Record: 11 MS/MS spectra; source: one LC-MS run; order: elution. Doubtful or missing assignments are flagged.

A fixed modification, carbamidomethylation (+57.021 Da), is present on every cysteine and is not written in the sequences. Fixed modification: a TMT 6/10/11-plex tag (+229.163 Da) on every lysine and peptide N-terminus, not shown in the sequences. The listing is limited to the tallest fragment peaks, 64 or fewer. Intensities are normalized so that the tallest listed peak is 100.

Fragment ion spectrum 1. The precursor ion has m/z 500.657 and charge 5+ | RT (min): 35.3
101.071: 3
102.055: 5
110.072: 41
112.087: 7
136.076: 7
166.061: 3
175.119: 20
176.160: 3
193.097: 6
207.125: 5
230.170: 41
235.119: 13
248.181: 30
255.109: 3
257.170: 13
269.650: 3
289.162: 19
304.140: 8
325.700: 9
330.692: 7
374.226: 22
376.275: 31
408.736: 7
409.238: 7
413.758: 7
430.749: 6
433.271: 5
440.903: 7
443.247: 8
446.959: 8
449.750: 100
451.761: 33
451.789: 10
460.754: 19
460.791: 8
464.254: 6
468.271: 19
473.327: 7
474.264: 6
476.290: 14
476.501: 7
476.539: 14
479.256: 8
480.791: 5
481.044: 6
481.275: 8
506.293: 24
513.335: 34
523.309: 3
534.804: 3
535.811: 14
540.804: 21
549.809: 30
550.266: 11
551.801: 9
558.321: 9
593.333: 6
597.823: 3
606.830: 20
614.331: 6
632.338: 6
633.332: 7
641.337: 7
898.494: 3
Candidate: VRPNSDLSNSTGQS(+79.97)PHHK
Confidence in the match: firm
Alternative assignments: nothing close
Assignments: immonium Q = 101.071 | immonium H = 110.072 | immonium R-NH3 = 112.087 | int(PH-CO) = 207.125 | cleaved tag = 230.170 | int(PH) = 235.119 | y2 2+ = 257.170 | y3 2+ = 325.700 | y4 2+ = 374.226 | y1 = 376.275 | y5-H3PO4 2+ = 408.736 | y5-H3PO4 2+ iso1 = 409.238 | b6 2+ = 449.750 | b7 2+ = 506.293 | y2 = 513.335 | b8-H2O 2+ = 540.804 | b8 2+ = 549.809 | y7 2+ = 550.266 | y8-H3PO4 2+ = 551.801 | b9-H2O 2+ = 597.823 | b9 2+ = 606.830 | b10-H2O 2+ = 641.337 | b6 = 898.494

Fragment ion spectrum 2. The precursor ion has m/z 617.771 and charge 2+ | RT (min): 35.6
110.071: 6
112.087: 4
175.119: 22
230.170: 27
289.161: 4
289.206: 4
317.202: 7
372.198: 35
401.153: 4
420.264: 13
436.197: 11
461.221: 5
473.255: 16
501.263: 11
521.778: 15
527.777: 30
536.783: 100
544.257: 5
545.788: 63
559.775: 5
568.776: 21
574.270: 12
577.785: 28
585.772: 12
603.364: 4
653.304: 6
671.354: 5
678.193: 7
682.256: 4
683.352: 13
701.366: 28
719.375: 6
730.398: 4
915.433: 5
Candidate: SSS(+79.97)LDM(+15.99)NR
Confidence in the match: tentative
Alternative assignments: SS(+79.97)SLDM(+15.99)NR (tentative)
Localization is not certain.
Assignments (top candidate): immonium R-NH3 = 112.087 | y1 = 175.119 | cleaved tag = 230.170 | y2 = 289.161 | a1 = 289.206 | b1 = 317.202 | y3-CH4SO = 372.198 | y3 = 436.197 | b3-H3PO4 = 473.255 | p-H3PO4 2+ = 568.776 | p-CH4SO 2+ = 585.772 | b5-H3PO4 = 701.366

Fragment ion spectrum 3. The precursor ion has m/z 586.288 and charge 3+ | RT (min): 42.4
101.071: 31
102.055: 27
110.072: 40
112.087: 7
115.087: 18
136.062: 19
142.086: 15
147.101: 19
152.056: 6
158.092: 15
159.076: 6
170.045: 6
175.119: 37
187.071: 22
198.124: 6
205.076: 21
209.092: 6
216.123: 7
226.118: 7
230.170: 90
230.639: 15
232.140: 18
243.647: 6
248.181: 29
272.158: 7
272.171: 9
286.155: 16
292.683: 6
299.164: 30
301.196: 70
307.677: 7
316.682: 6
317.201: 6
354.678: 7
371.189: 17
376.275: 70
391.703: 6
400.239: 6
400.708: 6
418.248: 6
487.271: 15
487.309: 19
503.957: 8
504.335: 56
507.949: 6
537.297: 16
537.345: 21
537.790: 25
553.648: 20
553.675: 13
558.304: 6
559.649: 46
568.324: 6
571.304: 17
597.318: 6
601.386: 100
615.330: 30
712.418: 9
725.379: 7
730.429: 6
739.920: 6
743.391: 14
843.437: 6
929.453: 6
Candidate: STS(+79.97)QQGEEPQK
Confidence in the match: good
Alternative assignments: nothing close
Assignments: immonium Q = 101.071 | immonium E = 102.055 | cleaved tag = 230.170 | y3-NH3 2+ = 292.683 | y3 2+ = 301.196 | b1 = 317.201 | y1 = 376.275 | b2-H2O = 400.239 | b2 = 418.248 | b3-H3PO4 = 487.271 | y2-NH3 = 487.309 | y2 = 504.335 | y3 = 601.386 | b4-H3PO4 = 615.330 | y4-H2O = 712.418 | y4 = 730.429 | b5-H3PO4 = 743.391 | b7-H3PO4 = 929.453

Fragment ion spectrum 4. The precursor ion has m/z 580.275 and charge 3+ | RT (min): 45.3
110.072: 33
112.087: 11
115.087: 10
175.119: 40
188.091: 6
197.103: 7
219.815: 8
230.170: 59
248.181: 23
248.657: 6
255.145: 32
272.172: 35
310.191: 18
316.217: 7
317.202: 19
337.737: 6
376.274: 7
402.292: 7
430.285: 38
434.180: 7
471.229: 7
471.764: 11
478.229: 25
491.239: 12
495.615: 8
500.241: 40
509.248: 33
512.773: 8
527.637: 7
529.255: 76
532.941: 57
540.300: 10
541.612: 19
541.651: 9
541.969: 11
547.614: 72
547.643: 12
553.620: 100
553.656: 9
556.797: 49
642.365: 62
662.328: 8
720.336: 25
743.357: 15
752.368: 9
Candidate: SLPDSGRTS(+79.97)PCPR
Confidence in the match: good
Alternative assignments: SLPDSGRT(+79.97)SPCPR (speculative)
Localization is not certain.
Assignments (top candidate): immonium R-NH3 = 112.087 | y1 = 175.119 | cleaved tag = 230.170 | y2-NH3 = 255.145 | y2 = 272.172 | b1 = 317.202 | a2 = 402.292 | b2 = 430.285 | b7 2+ = 471.764 | y9-H3PO4 2+ = 500.241 | y4 = 529.255 | p-H3PO4 3+ = 547.614 | b9-H3PO4 2+ = 556.797 | b4 = 642.365

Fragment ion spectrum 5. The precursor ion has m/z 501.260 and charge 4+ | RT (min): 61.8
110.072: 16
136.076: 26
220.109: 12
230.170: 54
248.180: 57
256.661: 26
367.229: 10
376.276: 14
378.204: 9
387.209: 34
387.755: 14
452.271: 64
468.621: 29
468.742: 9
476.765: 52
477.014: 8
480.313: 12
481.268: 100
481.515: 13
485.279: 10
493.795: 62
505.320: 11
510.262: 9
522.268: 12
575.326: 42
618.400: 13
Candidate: GRS(+79.97)QDYPDRLEK
Confidence in the match: good
Alternative assignments: GRSQDY(+79.97)PDRLEK (speculative)
Localization is not certain.
Assignments (top candidate): immonium Y = 136.076 | cleaved tag = 230.170 | b3-H3PO4 2+ = 256.661 | y1 = 376.276 | b5-H3PO4 2+ = 378.204 | y4 2+ = 387.755 | p-H3PO4 4+ = 476.765 | p-H3PO4 4+ iso1 = 477.014 | y6-NH3 2+ = 485.279 | y6 2+ = 493.795 | y2 = 505.320 | y7 2+ = 575.326 | y3 = 618.400

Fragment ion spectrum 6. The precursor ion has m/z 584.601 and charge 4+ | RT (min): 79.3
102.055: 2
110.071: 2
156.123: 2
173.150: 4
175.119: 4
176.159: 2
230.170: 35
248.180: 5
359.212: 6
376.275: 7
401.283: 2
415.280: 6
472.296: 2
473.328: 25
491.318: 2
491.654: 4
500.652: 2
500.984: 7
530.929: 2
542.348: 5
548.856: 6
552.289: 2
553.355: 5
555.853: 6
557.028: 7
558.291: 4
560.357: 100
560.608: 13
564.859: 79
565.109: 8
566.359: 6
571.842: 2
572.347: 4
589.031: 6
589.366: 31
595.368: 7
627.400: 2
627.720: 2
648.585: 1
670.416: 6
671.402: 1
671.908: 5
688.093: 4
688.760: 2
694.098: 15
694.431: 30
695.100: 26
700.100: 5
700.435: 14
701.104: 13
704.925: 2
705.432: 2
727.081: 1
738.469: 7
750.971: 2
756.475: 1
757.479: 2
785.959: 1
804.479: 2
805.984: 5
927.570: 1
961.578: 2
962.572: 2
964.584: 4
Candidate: EIKPS(+79.97)EKPVSPK
Confidence in the match: tentative
Alternative assignments: EIKPSEKPVS(+79.97)PK (tentative)
Localization is not certain.
Assignments (top candidate): immonium E = 102.055 | cleaved tag = 230.170 | b1 = 359.212 | y1 = 376.275 | b3 2+ = 415.280 | b2 = 472.296 | y2 = 473.328 | y3-H2O = 542.348 | y6-NH3 2+ = 548.856 | y3 = 560.357 | y9-H3PO4 2+ = 704.925 | y9-H3PO4 2+ iso1 = 705.432 | y5-H2O = 738.469 | y5 = 756.475

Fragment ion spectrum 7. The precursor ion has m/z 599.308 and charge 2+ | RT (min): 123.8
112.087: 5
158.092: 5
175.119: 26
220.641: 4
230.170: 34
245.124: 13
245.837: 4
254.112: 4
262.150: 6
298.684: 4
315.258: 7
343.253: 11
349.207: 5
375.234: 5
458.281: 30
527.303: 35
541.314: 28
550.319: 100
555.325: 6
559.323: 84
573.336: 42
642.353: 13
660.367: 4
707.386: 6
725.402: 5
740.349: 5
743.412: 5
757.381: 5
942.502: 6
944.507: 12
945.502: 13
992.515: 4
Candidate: LDS(+79.97)PTLSR
Confidence in the match: firm
Alternative assignments: nothing close
Assignments: immonium R-NH3 = 112.087 | y1-NH3 = 158.092 | y1 = 175.119 | cleaved tag = 230.170 | y2-NH3 = 245.124 | y2 = 262.150 | a1 = 315.258 | b1 = 343.253 | y3 = 375.234 | b2 = 458.281 | b3-H3PO4 = 527.303 | p-H3PO4 2+ = 550.319 | y5-H2O = 555.325 | y5 = 573.336 | y6-H3PO4 = 642.353 | b5-H3PO4 = 725.402 | y7-H3PO4 = 757.381

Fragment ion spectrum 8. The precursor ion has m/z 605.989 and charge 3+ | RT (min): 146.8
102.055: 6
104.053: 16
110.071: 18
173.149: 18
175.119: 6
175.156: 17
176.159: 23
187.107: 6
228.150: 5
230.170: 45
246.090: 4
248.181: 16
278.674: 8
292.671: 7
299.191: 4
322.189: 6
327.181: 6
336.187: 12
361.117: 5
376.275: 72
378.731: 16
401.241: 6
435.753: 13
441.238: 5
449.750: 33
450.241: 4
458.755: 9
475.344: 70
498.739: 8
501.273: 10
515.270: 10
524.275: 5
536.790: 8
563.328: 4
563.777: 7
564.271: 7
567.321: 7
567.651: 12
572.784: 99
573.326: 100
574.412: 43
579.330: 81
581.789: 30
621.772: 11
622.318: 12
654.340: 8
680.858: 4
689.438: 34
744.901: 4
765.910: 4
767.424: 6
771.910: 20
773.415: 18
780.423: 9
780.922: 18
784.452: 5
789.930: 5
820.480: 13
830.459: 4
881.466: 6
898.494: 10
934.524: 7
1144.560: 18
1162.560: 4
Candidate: S(+79.97)RESLNMDVVK
Confidence in the match: firm
Alternative assignments: nothing close
Assignments: immonium E = 102.055 | immonium M = 104.053 | b2-H3PO4 2+ = 228.150 | cleaved tag = 230.170 | int(NM) = 246.090 | b3-H3PO4 2+ = 292.671 | b4-H3PO4 2+ = 336.187 | int(NMD) = 361.117 | y1 = 376.275 | b6-H3PO4 2+ = 449.750 | y6-H2O 2+ = 458.755 | y2 = 475.344 | b6 2+ = 498.739 | b7-H3PO4 2+ = 515.270 | b8-H3PO4 2+ = 572.784 | p-H3PO4 3+ = 573.326 | y3 = 574.412 | b8 2+ = 621.772 | b9-H3PO4 2+ = 622.318 | y4 = 689.438 | b5-H3PO4 = 784.452 | y5 = 820.480 | b6-H3PO4 = 898.494 | y6 = 934.524 | b8-H3PO4 = 1144.560

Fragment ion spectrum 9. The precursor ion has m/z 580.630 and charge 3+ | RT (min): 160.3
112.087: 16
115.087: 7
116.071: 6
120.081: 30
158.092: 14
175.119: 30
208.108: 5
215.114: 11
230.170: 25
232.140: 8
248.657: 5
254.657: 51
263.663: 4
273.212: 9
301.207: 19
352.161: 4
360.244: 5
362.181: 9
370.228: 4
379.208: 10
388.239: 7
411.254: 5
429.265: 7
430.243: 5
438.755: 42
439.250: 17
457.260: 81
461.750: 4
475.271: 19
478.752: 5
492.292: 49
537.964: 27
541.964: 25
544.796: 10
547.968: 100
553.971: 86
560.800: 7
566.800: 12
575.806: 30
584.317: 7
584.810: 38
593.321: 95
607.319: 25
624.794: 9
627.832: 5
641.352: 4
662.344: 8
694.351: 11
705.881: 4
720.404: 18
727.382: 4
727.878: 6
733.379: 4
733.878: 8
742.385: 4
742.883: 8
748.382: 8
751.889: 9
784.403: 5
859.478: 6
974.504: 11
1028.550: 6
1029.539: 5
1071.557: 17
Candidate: ASS(+79.97)PPDRIDIFGR
Confidence in the match: firm
Alternative assignments: nothing close
Assignments: immonium R-NH3 = 112.087 | immonium F = 120.081 | y1-NH3 = 158.092 | y1 = 175.119 | y2-NH3 = 215.114 | cleaved tag = 230.170 | y2 = 232.140 | a1 = 273.212 | b1 = 301.207 | a2 = 360.244 | y3-NH3 = 362.181 | b2-H2O = 370.228 | y3 = 379.208 | b2 = 388.239 | y7-NH3 2+ = 430.243 | y7 2+ = 438.755 | b3-H3PO4 = 457.260 | b7-H3PO4 2+ = 461.750 | y4-NH3 = 475.271 | y4 = 492.292 | y9 2+ = 544.796 | p-H3PO4 3+ = 547.968 | b9-H3PO4 2+ = 575.806 | y10-H2O 2+ = 584.317 | y10-NH3 2+ = 584.810 | y10 2+ = 593.321 | y5 = 607.319 | b9 2+ = 624.794 | y11-H3PO4 2+ = 627.832 | int(PPDRID) = 694.351 | b11-H3PO4 2+ = 705.881 | y6 = 720.404 | y7-NH3 = 859.478 | y8-NH3 = 974.504 | y9-NH3 = 1071.557

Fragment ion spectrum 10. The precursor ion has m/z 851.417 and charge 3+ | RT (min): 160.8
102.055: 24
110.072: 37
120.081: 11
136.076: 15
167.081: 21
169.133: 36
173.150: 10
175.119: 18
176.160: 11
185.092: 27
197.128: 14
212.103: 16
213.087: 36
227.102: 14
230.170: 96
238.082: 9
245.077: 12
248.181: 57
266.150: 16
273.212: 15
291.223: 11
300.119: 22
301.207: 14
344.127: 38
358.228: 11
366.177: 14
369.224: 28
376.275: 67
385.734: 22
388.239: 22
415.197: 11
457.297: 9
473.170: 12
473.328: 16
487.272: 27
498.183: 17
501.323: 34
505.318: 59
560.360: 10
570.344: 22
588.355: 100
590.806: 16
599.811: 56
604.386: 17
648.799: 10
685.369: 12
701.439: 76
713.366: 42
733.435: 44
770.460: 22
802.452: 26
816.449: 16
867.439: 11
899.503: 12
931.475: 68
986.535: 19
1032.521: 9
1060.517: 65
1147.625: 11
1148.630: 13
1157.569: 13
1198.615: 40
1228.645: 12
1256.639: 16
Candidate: ASLSPMDEPVPDSES(+79.97)PVEK
Confidence in the match: firm
Alternative assignments: nothing close
Assignments: immonium E = 102.055 | int(SP-H2O) = 167.081 | int(PV-CO) = 169.133 | int(SP) = 185.092 | int(PV) = 197.128 | int(PD) = 213.087 | int(EP) = 227.102 | cleaved tag = 230.170 | int(DE) = 245.077 | a1 = 273.212 | int(PDS) = 300.119 | b1 = 301.207 | int(PMD) = 344.127 | y1 = 376.275 | y5-H3PO4 2+ = 385.734 | b2 = 388.239 | int(PMDE) = 473.170 | a3 = 473.328 | b3 = 501.323 | y2 = 505.318 | a4 = 560.360 | b4-H2O = 570.344 | b4 = 588.355 | y9-H3PO4 2+ = 599.811 | y3 = 604.386 | y9 2+ = 648.799 | y4 = 701.439 | y5-H3PO4 = 770.460 | b6 = 816.449 | y6-H3PO4 = 899.503 | b7 = 931.475 | y7-H3PO4 = 986.535 | a8 = 1032.521 | b8 = 1060.517 | b9 = 1157.569 | y9-H3PO4 = 1198.615 | a10 = 1228.645 | b10 = 1256.639

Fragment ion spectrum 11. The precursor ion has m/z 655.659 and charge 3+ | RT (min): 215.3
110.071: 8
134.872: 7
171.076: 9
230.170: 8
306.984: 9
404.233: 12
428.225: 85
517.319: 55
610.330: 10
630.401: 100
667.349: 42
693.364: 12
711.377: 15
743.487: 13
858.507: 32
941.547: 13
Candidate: SSLLLDTVTS(+79.97)IPS(+79.97)SR
Confidence in the match: speculative
Alternative assignments: SSLLLDTVT(+79.97)SIPS(+79.97)SR (speculative); SSLLLDT(+79.97)VTSIPS(+79.97)SR (speculative); SSLLLDTVTS(+79.97)IPSS(+79.97)R (speculative)
Localization is not certain.
Assignments (top candidate): cleaved tag = 230.170 | b2 = 404.233 | y4-H3PO4 = 428.225 | b3 = 517.319 | b4 = 630.401 | b5 = 743.487 | b6 = 858.507 | b7-H2O = 941.547

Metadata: Source species: Mus musculus. Sample details: method: TMT labelled, phosphopeptide enrichment, LC-MS/MS. Protease: trypsin. The technique used to fragment the peptides was HCD.